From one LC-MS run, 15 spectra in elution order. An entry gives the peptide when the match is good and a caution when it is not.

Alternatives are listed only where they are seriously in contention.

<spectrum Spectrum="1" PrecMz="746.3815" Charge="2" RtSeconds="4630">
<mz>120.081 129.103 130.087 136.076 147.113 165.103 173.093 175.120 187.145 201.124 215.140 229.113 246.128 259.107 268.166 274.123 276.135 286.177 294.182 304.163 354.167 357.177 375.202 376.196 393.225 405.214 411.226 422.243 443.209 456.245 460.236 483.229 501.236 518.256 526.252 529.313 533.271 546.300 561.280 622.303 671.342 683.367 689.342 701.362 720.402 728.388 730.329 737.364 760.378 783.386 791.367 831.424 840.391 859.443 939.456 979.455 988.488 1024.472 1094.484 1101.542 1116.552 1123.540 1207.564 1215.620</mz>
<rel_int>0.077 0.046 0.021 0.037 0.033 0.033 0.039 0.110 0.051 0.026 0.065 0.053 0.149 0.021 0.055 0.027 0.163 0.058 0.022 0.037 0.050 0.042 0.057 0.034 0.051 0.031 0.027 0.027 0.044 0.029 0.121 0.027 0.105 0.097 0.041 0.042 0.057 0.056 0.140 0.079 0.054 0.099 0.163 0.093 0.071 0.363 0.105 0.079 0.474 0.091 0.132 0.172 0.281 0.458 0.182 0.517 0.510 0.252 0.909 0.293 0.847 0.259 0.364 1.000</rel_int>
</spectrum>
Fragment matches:
175.120	y1
460.236	y4
561.280	y5
689.342	y6
760.378	y7
859.443	y8
988.488	y9
1116.552	y10
1215.620	y11
276.135	b2
375.202	b3
443.209	y4-NH3
259.107	b2-NH3
737.364	p-NH3^2
357.177	int VQE
456.245	int VQEV
120.081	imm F
Proposed sequence: FQVQEVAQTPMGR at M+1
Assignment confidence: very strong, 99%
Monoisotopic mass: 1489.7347 Da; Residues whose order the peaks leave open: F1-Q2, P10-G12

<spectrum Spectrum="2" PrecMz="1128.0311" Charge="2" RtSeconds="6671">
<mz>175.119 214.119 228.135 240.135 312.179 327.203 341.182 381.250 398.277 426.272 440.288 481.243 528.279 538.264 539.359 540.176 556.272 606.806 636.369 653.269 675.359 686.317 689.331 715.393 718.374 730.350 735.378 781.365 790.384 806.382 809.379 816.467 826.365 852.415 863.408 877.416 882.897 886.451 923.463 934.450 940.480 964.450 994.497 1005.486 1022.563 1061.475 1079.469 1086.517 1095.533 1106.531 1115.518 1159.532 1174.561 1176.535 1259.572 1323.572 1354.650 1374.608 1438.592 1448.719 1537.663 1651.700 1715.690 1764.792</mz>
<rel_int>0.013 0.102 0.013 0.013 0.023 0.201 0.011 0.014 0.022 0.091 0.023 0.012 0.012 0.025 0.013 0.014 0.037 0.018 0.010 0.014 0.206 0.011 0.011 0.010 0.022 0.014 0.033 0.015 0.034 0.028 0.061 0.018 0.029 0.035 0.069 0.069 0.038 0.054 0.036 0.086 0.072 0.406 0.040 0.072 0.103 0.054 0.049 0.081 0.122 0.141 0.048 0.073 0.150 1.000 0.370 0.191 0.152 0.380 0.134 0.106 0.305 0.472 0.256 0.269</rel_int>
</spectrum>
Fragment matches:
175.119	y1
312.179	y2
675.359	y5
790.384	y6
877.416	y7
964.450	y8
1079.469	y9
1176.535	y10
1323.572	y11
1438.592	y12
1715.690	y14
214.119	b2
327.203	b3
426.272	b4
539.359	b5
816.467	b7
1061.475	y9-H2O
1259.572	y11-CH4SO
1537.663	y13-CH4SO
1651.700	y14-CH4SO
1764.792	y15-CH4SO
636.369	b6-NH3
398.277	a4
1095.533	p-CH4SO^2
228.135	int NI
440.288	int NIVI
540.176	int NYDM(ox)
Proposed sequence: VNIVINYDM(ox)PDSSDSYLHR at M+1
Assignment confidence: very strong, 99%
Monoisotopic mass: 2253.0372 Da; Residues whose order the peaks leave open: V1-N2, N6-Y7, S15-L17

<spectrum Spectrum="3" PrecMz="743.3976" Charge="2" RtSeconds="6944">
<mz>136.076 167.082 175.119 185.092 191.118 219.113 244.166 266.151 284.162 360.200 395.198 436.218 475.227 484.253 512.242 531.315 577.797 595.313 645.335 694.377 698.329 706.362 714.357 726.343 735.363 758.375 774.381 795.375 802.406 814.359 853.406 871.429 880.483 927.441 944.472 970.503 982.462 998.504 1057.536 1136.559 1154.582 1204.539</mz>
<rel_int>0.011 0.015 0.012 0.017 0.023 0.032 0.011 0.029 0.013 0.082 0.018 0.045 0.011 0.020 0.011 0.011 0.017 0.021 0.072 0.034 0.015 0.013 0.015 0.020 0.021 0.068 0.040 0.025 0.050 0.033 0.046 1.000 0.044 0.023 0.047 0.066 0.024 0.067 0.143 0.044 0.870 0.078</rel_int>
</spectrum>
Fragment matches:
175.119	y1
360.200	y3
475.227	y4
645.335	y6
774.381	y7
871.429	y8
436.218	y8^2
970.503	y9
1057.536	y10
1154.582	y11
577.797	y11^2
219.113	b2
191.118	a2
167.082	int PS-H2O
185.092	int PS
266.151	int PSV-H2O
284.162	int PSV
Proposed sequence: AFIPSVPEAVDGQR
Assignment confidence: strong, 90%
Monoisotopic mass: 1484.7623 Da; Residues whose order the peaks leave open: A1-F2, A9-V10, G12-Q13

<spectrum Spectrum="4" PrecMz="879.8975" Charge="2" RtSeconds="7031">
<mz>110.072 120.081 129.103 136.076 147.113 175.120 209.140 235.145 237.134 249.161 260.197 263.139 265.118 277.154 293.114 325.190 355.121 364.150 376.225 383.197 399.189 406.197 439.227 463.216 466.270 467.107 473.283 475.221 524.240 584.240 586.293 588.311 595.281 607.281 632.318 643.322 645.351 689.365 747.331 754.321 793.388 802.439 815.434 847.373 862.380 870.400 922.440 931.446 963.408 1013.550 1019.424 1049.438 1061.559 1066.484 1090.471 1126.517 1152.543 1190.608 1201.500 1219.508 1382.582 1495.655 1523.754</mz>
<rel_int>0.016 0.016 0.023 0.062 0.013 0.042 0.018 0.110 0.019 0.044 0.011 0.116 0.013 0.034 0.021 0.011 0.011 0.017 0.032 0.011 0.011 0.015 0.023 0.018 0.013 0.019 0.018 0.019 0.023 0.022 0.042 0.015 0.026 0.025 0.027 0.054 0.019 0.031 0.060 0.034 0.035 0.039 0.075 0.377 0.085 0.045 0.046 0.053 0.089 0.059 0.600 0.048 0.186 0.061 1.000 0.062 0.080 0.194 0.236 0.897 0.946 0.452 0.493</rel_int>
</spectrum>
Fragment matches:
175.120	y1
439.227	y3
586.293	y4
847.373	y6
1019.424	y8
1090.471	y9
1219.508	y10
1382.582	y11
1495.655	y12
263.139	b2
376.225	b3
1201.500	y10-H2O
235.145	a2
870.400	p-H2O^2
249.161	int LY-CO
265.118	int YT
277.154	int LY
293.114	int YE
364.150	int YEA
406.197	int LYE
120.081	imm F
136.076	imm Y
Proposed sequence: YVLYEAGDC(cam)TFYTR at M+1
Assignment confidence: very strong, 99%
Monoisotopic mass: 1756.7767 Da; Residues whose order the peaks leave open: Y1-V2, G7-D8, C9-T10, Y12-T13

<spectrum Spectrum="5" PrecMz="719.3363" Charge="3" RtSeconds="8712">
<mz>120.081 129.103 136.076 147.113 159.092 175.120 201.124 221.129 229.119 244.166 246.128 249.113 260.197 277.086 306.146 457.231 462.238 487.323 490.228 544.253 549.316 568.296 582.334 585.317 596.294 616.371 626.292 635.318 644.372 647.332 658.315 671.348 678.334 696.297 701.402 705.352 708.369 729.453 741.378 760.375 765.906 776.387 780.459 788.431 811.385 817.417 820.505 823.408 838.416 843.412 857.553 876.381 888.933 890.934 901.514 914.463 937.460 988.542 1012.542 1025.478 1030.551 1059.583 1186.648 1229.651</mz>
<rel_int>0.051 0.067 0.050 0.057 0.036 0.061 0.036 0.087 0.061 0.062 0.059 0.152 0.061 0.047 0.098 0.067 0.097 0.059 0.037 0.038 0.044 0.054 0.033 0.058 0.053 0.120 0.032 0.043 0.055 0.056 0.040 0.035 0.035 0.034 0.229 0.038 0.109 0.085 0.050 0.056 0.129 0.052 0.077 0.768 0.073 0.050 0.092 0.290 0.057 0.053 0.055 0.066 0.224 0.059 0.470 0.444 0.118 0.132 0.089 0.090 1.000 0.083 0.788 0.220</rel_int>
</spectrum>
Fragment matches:
147.113	y1
260.197	y2
487.323	y4
244.166	y4^2
616.371	y5
729.453	y6
857.553	y7
1229.651	y10
708.369	y11^2
765.906	y12^2
823.408	y13^2
888.933	y14^2
277.086	b2
129.103	y1-H2O
549.316	y9-NH3^2
159.092	imm W
Proposed sequence: M(ox)ETMDDWDQEKLEQVIK at M+2
Assignment confidence: very strong, 99%
Monoisotopic mass: 2152.9657 Da; Residues whose order the peaks leave open: M1-E2, D8-E10, Q14-V15

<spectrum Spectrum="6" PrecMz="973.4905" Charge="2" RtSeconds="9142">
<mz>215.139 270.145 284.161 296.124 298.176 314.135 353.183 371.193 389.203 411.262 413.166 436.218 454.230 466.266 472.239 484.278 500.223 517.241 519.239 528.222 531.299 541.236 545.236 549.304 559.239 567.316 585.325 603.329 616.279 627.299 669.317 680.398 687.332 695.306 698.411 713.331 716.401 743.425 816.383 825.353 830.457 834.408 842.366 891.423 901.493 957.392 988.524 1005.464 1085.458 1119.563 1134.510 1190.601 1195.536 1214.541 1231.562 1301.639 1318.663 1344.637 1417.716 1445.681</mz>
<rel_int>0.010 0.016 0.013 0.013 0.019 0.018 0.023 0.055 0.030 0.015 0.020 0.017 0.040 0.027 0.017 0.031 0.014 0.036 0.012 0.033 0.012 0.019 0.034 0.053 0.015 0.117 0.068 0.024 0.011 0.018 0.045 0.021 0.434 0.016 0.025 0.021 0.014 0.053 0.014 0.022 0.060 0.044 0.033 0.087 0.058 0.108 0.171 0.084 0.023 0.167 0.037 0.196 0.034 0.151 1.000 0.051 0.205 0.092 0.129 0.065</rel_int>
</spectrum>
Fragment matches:
743.425	y6
830.457	y7
901.493	y8
988.524	y9
1119.563	y10
1190.601	y11
1318.663	y12
1417.716	y13
627.299	b6
1301.639	y12-NH3
284.161	a3
296.124	int PSE-H2O
314.135	int PSE
Proposed sequence: VDPSEVQAMSASPNPFLR at M+1
Assignment confidence: strong, 90%
Monoisotopic mass: 1943.9411 Da; Residues whose order the peaks leave open: V1-E5, P13-R18

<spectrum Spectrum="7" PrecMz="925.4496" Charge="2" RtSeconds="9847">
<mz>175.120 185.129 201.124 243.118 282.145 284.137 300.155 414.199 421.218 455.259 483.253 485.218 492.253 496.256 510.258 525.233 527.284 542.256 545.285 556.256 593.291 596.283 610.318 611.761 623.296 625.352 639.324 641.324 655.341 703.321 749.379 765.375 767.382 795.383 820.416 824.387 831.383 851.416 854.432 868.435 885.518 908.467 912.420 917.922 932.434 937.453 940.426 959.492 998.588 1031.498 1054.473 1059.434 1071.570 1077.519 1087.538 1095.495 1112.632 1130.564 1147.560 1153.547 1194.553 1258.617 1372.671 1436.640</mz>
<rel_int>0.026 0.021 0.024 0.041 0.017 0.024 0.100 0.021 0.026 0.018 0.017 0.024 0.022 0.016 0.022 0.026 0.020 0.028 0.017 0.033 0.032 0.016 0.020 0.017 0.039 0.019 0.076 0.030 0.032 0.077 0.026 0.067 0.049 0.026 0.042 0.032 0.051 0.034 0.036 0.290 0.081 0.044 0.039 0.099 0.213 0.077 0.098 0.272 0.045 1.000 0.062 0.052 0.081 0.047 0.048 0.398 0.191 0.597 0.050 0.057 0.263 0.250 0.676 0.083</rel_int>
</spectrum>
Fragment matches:
175.120	y1
485.218	y3
556.256	y4
703.321	y5
831.383	y6
932.434	y7
1095.495	y8
1194.553	y9
185.129	b2
300.155	b3
527.284	b5
655.341	b6
421.218	y3-CH4SO
492.253	y4-CH4SO
639.324	y5-CH4SO
767.382	y6-CH4SO
868.435	y7-CH4SO
1031.498	y8-CH4SO
1130.564	y9-CH4SO
1258.617	y10-CH4SO
1372.671	y11-CH4SO
824.387	y13-NH3^2
282.145	b3-H2O
510.258	b5-NH3
414.199	int ADIN
455.259	int INQV
Proposed sequence: IADINQVYTQFAYM(ox)R at M+1
Assignment confidence: very strong, 98%
Monoisotopic mass: 1847.8876 Da; Residues whose order the peaks leave open: I1-A2, I4-N5, Y13-M14

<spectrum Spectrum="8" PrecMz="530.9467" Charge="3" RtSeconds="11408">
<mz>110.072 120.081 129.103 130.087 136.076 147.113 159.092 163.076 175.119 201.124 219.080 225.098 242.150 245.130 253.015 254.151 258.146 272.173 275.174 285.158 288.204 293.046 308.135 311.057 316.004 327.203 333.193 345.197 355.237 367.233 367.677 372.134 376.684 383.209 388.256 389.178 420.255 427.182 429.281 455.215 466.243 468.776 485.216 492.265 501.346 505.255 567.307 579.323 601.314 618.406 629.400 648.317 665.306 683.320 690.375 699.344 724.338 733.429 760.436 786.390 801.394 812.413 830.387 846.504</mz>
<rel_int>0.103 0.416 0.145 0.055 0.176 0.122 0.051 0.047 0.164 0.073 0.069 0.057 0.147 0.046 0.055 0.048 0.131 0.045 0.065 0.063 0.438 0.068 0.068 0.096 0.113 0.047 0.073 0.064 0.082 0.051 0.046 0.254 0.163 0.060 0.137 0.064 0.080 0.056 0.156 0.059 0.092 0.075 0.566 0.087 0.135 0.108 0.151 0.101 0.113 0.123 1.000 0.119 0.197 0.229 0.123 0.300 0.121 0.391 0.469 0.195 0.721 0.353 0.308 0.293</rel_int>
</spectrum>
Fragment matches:
147.113	y1
275.174	y2
388.256	y3
501.346	y4
629.400	y6
760.436	y7
225.098	b2
372.134	b3
485.216	b4
683.320	b6
830.387	b7
129.103	y1-H2O
130.087	y1-NH3
258.146	y2-NH3
308.135	b3-CH4SO
665.306	b6-H2O
242.150	int GAL
355.237	int LLQ
110.072	imm H
120.081	imm F
Proposed sequence: SHM(ox)LPTFMGALLQK at M+1
Assignment confidence: very strong, 99%
Monoisotopic mass: 1588.8106 Da; Residues whose order the peaks leave open: S1-H2, P5-T6, G9-A10

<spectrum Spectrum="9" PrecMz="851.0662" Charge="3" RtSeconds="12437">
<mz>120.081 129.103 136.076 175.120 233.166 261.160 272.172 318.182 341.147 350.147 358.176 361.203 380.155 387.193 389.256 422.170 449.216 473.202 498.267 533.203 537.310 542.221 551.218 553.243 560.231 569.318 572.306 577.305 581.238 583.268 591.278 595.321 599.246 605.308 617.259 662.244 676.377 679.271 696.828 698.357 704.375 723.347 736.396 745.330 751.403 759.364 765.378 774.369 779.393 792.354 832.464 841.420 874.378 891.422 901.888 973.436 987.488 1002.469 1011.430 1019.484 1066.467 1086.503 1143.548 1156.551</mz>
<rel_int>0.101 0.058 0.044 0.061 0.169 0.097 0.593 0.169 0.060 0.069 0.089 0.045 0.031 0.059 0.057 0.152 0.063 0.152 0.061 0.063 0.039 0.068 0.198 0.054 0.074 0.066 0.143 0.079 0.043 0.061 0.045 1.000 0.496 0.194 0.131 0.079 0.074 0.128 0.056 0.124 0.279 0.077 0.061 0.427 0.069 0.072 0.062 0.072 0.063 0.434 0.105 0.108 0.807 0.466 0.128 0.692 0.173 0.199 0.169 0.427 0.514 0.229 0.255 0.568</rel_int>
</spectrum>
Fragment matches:
422.170	y3
551.218	y4
679.271	y5
792.354	y6
891.422	y7
1019.484	y8
1156.551	y9
901.888	y14^2
1066.467	y17^2
261.160	b2
318.182	b3
129.103	y1-H2O
533.203	y4-H2O
662.244	y5-NH3
1002.469	y8-NH3
233.166	a2
120.081	imm F
Proposed sequence: LFGVTEVDDETWHQVLQEC(cam)DK at M+3
Assignment confidence: very strong, 99%
Monoisotopic mass: 2547.1588 Da; Residues whose order the peaks leave open: L1-F2, T5-V7, D8-W12, C19-K21

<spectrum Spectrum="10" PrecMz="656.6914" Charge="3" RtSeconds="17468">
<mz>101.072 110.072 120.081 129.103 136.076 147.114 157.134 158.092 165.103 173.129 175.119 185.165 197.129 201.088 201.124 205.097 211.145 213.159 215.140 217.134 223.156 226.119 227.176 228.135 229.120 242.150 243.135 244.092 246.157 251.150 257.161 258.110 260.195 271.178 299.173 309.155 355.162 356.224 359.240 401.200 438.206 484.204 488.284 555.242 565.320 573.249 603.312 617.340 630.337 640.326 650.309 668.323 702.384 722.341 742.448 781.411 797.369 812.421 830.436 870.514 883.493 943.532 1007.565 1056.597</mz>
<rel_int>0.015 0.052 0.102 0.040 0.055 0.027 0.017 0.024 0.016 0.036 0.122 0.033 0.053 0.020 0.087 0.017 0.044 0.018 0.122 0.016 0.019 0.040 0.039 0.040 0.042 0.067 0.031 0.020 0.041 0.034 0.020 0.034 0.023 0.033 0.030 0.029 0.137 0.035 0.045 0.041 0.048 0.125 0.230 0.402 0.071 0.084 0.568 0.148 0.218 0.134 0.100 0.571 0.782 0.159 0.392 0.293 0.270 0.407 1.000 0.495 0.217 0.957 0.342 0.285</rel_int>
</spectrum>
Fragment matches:
175.119	y1
246.157	y2
359.240	y3
488.284	y4
603.312	y5
702.384	y6
830.436	y7
943.532	y8
1056.597	y9
243.135	b2
797.369	b8
158.092	y1-NH3
812.421	y7-H2O
215.140	a2
201.088	int AE
211.145	int LP
226.119	int PGA
227.176	int LL
228.135	int QV
242.150	int LQ
258.110	int GAE
355.162	int PGAE
484.204	int PGAEE
555.242	int PGAEEA
101.072	imm Q
Proposed sequence: ELPGAEEALLLQVDELAR at M+2
Assignment confidence: very strong, 98%
Monoisotopic mass: 1965.0419 Da; Residues whose order the peaks leave open: E1-L2, P3-A8

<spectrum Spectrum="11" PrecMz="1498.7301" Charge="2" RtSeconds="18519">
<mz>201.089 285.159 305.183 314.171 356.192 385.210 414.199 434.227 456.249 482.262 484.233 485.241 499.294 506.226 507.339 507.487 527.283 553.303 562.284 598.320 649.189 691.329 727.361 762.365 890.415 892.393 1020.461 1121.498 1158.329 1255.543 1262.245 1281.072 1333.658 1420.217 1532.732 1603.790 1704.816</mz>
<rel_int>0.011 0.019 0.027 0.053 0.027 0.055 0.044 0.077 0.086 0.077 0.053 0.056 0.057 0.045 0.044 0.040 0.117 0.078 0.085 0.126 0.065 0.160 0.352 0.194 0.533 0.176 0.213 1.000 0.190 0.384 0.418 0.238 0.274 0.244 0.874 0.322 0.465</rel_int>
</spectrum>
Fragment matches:
305.183	y3
434.227	y4
562.284	y5
691.329	y6
762.365	y7
1020.461	y9
1121.498	y10
1333.658	y12
1532.732	y14
1603.790	y15
1704.816	y16
385.210	b4
456.249	b5
527.283	b6
598.320	b7
727.361	b8
890.415	b9
201.089	int EA
314.171	int ALE
Proposed sequence: AALEAAAEYADLTTAAQLVTEEAEQESAK at M+2
Assignment confidence: very strong, 99%
Monoisotopic mass: 2993.4353 Da; Residues whose order the peaks leave open: A1-E4, A10-T13, A16-Q17, L18-V19, S27-K29

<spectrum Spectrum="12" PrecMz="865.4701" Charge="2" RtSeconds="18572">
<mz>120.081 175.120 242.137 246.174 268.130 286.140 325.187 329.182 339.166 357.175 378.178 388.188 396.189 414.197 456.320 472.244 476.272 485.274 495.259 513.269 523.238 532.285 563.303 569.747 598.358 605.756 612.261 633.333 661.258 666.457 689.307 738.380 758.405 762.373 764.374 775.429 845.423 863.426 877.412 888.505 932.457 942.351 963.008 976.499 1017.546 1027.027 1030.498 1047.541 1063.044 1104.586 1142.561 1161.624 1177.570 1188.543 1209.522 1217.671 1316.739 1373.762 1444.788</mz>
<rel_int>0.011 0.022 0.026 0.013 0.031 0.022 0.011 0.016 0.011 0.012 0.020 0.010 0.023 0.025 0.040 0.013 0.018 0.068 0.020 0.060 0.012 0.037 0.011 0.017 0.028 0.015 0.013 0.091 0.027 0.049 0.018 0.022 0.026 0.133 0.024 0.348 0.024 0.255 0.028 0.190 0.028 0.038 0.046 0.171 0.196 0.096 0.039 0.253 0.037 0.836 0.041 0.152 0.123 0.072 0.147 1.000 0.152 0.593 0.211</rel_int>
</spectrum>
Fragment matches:
175.120	y1
775.429	y6
888.505	y7
1017.546	y8
1104.586	y9
1217.671	y10
1316.739	y11
1373.762	y12
1444.788	y13
286.140	b3
357.175	b4
414.197	b5
513.269	b6
758.405	y6-NH3
268.130	b3-H2O
339.166	b4-H2O
396.189	b5-H2O
495.259	b6-H2O
329.182	a4
485.274	a6
120.081	imm F
Proposed sequence: PSTAGVLSELPWAFVR
Assignment confidence: very strong, 99%
Monoisotopic mass: 1728.9199 Da; Residues whose order the peaks leave open: P1-T3, P11-V15

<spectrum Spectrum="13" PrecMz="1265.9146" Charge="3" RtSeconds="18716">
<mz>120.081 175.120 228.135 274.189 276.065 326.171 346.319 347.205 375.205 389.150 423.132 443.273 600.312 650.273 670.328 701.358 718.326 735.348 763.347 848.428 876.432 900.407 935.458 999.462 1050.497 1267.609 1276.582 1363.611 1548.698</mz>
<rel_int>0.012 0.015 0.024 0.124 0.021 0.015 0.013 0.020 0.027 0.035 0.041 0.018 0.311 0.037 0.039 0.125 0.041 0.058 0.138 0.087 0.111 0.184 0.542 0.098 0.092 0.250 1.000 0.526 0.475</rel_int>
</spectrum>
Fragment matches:
175.120	y1
274.189	y2
600.312	y5
701.358	y6
848.428	y7
935.458	y8
1050.497	y9
1276.582	y11
1363.611	y12
1548.698	y14
228.135	b3
375.205	b4
650.273	b6
763.347	b7
876.432	b8
735.348	a7
276.065	int C(cam)D
326.171	int DPL
389.150	int C(cam)DL
423.132	int FC(cam)D
120.081	imm F
Proposed sequence: GGLFC(cam)DLLWADPLDESKDDVGQSPEDSFTPNDVR at M+1
Assignment confidence: strong, 90%
Monoisotopic mass: 3793.7054 Da; Residues whose order the peaks leave open: G1-L3, C5-D6, W9-V20, G21-Q22, P24-E25, P30-D32

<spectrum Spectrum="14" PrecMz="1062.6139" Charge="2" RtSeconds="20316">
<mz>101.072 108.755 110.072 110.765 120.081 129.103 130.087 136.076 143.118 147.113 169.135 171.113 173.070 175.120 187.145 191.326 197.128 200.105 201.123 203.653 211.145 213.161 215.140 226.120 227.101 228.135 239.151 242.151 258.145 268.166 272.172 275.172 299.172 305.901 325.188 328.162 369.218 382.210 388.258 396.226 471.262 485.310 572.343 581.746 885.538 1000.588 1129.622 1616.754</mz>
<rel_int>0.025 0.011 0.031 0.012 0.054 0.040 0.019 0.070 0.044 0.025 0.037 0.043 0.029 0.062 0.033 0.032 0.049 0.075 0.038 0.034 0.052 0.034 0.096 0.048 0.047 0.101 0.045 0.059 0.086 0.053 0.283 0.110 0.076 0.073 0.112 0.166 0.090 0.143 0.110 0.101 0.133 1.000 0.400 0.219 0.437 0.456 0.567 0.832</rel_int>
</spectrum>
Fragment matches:
147.113	y1
275.172	y2
388.258	y3
485.310	y4
572.343	y5
885.538	y8
171.113	b2
228.135	b3
299.172	b4
129.103	y1-H2O
130.087	y1-NH3
258.145	y2-NH3
143.118	a2
200.105	int AGA
101.072	imm Q
Proposed sequence: AVGAGAALSALLQDSLLSPIQK at M+1
Assignment confidence: moderate, 80%
Alternative assignments: AVGAGAALSALLQ(deam)DSLLSPIQK [very weak, 10%]
The 1 Da shift has two readings: isotope or deamidation.

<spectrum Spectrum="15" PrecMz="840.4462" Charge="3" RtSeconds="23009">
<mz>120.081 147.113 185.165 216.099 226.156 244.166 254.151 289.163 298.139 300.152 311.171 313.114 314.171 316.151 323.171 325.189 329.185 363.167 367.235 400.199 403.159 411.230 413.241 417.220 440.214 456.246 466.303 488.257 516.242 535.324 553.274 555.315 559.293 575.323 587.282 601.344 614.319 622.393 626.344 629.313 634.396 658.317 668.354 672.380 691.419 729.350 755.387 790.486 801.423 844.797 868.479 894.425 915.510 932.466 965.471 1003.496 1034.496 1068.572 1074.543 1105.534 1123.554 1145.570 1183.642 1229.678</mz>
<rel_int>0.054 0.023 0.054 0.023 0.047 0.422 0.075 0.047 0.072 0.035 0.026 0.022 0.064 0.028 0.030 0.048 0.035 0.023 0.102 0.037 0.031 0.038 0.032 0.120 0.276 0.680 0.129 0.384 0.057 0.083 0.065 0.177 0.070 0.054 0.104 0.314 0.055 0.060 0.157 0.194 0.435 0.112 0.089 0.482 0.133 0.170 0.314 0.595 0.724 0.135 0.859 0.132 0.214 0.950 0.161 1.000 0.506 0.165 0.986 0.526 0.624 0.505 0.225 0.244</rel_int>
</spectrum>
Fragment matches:
147.113	y1
244.166	y2
456.246	y4
555.315	y5
626.344	y6
755.387	y7
868.479	y8
1183.642	y11
575.323	b5
894.425	b8
965.471	b9
1123.554	b11
226.156	y2-H2O
411.230	b4-NH3
1034.496	b10-H2O
1105.534	b11-H2O
185.165	a2
298.139	int VDT-H2O
311.171	int LSQ-H2O
314.171	int IEA
316.151	int VDT
329.185	int LSQ
363.167	int SQF
413.241	int VIEA
120.081	imm F
Proposed sequence: VLSQFFGDASALVDTVIEAVPDPK at M+1
Assignment confidence: very strong, 99%
Monoisotopic mass: 2517.3003 Da; Residues whose order the peaks leave open: V1-F5, F6-D8, S10-A11, L12-V13, D14-V16, P21-D22

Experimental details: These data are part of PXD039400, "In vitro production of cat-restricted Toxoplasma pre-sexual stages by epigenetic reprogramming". Species listed for the study: Homo sapiens and Toxoplasma gondii RH. The sample: strain: RH AP2XII-1 mAID / AP2XI-2 mAID; material: infected human foreskin fibroblast cells; genotype: AP2XII-1 and AP2XI-2 conditional double knockdown (auxin-inducible degron); treatment: indole-3-acetic acid (AP2 depletion); time: 48 h; medium: DMEM with 10% fetal bovine serum. Protein cleavage by trypsin. Mass spectrometer used: Q Exactive HF.